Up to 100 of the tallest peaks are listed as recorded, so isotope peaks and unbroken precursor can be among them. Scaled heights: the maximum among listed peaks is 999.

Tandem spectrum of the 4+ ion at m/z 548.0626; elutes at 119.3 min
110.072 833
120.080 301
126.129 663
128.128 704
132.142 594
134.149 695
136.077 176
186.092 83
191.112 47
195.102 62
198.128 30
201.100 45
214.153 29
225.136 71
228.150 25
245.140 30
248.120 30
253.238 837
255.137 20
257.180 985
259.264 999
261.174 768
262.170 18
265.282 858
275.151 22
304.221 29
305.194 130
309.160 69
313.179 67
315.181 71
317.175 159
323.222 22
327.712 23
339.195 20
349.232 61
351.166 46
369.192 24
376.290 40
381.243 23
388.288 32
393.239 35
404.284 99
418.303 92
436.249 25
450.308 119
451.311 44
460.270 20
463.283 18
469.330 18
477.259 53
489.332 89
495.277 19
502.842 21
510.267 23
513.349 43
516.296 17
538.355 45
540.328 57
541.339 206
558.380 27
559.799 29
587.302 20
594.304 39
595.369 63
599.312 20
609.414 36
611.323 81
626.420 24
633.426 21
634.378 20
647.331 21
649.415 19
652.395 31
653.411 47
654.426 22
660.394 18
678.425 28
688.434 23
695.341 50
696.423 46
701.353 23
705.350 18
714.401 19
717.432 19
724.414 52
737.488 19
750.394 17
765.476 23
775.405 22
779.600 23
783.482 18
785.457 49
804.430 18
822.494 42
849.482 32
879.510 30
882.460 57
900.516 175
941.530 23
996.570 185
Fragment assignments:
* 110.072 = imm. H
* 126.129 = reporter ion
* 128.128 = reporter ion
* 132.142 = reporter ion
* 134.149 = reporter ion
* 262.170 = b2-H2O(2+)
* 327.712 = b3(2+)
* 376.290 = a1
* 393.239 = b4(2+)
* 404.284 = b1
* 513.349 = a2
* 538.355 = y2
* 541.339 = b2
* 595.369 = y3
* 626.420 = a3
* 654.426 = b3
* 678.425 = y4-H2O
* 696.423 = y4
* 785.457 = b4
* 996.570 = b6
ID: (tmtpro)-VHLMNPMVPGLTGSK(tmtpro)
Est. probability: 0.98
PTMs: a TMTpro tag on the N-terminus and a TMTpro tag on K15; Elemental formula: C85[13C]14H167N21[15N]4O25S2; Calculated mass: 2188.2357 Da; Error: -6.6 ppm; Share of listed intensity explained: 36%; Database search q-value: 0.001; Observed mass: 2188.221 Da; Order taken from the database: N5-P6, M7-L11, S14-K15

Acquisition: organism=Cricetulus griseus. Sample conditions: run type: fraction series; strain: CHO-K1 GS; material: cells; extract: tryptic peptides, high pH reversed-phase fraction; fraction: fraction 4. Digest: trypsin. MS used: timsTOF Pro.